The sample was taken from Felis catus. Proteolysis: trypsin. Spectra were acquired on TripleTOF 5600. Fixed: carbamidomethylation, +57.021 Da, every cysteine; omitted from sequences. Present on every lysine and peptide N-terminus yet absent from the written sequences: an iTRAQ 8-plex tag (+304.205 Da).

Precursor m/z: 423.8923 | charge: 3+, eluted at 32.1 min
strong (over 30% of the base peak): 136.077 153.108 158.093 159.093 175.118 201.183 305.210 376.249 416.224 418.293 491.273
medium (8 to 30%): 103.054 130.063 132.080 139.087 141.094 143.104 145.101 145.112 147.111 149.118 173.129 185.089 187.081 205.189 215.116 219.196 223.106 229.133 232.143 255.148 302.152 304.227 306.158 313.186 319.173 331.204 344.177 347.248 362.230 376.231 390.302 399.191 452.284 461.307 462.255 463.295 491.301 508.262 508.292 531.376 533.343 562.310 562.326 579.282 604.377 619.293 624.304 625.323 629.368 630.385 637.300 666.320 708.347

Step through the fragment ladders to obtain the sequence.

The precursor at m/z 423.8923, charge 3+, has a neutral mass of 1268.655 Da.

y ladder, starting at 19.018 for water plus a proton, read from the C-terminus:
y1 175.118: +156.100 = R
y3 508.262: +333.144 = a gap that fits F + W (order open)
y4 637.300: +129.038 = E
y5 708.347: +71.047 = A
Remainder from the last y ion to MH+: 561.32 = a gap that fits A + W, or E + Q, after taking off the terminal +304.21 (order open)

b ladder, starting at 1.007 for a proton, read from the N-terminus:
b1 376.249: +375.242 = A with the terminal +304.21
b2 491.273: +115.024 = D
b3 562.310: +71.037 = A

Together the steps give ADAAE<333.144>R, with each open stretch written as its mass.

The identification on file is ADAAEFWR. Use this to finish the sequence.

FW accounts for the 333.144 gap (calc. 333.148).
Whole peptide: calculated 1268.646 Da, measured 1268.655.

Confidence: 0.90
Interpreted peaks:
y1 +R: 175.118
y3 +FW: 508.262
y4 +E: 637.300
y5 +A: 708.347
b1 +A: 376.249
b2 +D: 491.273
b3 +A: 562.310
y1-NH3: 158.093
y4-H2O: 619.293
imm. W: 159.093
tag ion: 305.210